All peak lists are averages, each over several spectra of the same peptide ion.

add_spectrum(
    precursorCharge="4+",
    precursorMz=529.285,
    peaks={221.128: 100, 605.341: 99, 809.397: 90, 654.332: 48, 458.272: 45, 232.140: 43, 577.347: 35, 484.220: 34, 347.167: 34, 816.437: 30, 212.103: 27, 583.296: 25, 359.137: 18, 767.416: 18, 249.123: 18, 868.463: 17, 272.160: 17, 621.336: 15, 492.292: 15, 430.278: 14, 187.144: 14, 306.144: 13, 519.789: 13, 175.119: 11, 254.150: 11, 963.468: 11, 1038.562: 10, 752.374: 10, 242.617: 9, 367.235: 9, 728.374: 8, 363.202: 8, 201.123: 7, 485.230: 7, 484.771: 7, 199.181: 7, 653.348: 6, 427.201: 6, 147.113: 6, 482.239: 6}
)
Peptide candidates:
1. RSTIFPNM(ox)IGLTIAVHN(deam)GR, very strong, 99%
Modified residues: oxidation on M8 and deamidation on N17; Theoretical neutral mass: 2113.1102 Da; Source protein: Small ribosomal subunit protein uS19 (rpsS, P0A7U3)
Identified fragments:
y1	175.119
int(PN)	212.103
b4-NH3++	221.128
y2	232.140
y4++	242.617
int(GLT-H2O)	254.150
int(GLT)	272.160
y3	347.167
int(PNM(ox))	359.137
a4	430.278
b4	458.272
b8++	482.239
y10++	519.789
a5	577.347
y5	583.296
b5	605.341
y18+++	653.348
y6	654.332
y7	767.416
b7	816.437
y8	868.463
b8	963.468
y10	1038.562

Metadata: The sample originates from Escherichia coli. Method used for fragmentation: HCD.